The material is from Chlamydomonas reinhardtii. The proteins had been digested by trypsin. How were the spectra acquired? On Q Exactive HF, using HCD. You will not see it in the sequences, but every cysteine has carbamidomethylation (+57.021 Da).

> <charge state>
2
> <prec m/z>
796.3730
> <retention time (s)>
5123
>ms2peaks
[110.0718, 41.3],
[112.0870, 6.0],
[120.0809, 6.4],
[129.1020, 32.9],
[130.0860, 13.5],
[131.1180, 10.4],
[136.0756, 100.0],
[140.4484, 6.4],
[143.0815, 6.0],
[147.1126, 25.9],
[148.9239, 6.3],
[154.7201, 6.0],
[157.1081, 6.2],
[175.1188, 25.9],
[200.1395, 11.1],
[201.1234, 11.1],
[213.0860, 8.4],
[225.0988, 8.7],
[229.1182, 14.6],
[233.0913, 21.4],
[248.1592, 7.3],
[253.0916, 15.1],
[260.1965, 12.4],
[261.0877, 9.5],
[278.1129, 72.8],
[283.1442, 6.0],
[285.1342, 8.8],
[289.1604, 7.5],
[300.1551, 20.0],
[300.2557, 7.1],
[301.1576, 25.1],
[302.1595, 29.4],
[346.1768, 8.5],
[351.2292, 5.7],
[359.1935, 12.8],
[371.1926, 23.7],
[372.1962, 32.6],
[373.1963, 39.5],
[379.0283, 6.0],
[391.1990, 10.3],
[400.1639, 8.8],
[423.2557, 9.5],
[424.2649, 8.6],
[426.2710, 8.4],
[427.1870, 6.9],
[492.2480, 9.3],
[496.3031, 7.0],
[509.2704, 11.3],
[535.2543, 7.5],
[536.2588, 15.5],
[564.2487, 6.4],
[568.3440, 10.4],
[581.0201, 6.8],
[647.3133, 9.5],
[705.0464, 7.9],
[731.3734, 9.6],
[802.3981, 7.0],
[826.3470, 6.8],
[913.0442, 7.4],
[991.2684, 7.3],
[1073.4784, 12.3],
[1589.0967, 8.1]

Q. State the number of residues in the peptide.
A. 13 residues in total.

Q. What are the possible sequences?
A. YNLQPDVDHFDTK
Reliability: 0.99

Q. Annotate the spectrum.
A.
147.1126	y1
248.1592	y2
647.3133	y5
1073.4784	y9
278.1129	b2
391.1990	b3
129.1020	y1-H2O
130.0860	y1-NH3
492.2480	y4-H2O
261.0877	b2-NH3
400.1639	DHF internal
110.0718	immonium H
120.0809	immonium F
136.0756	immonium Y

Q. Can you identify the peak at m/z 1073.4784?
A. It is y9 at m/z 1073.4784: the last 9 residues (PDVDHFDTK), charge 1+.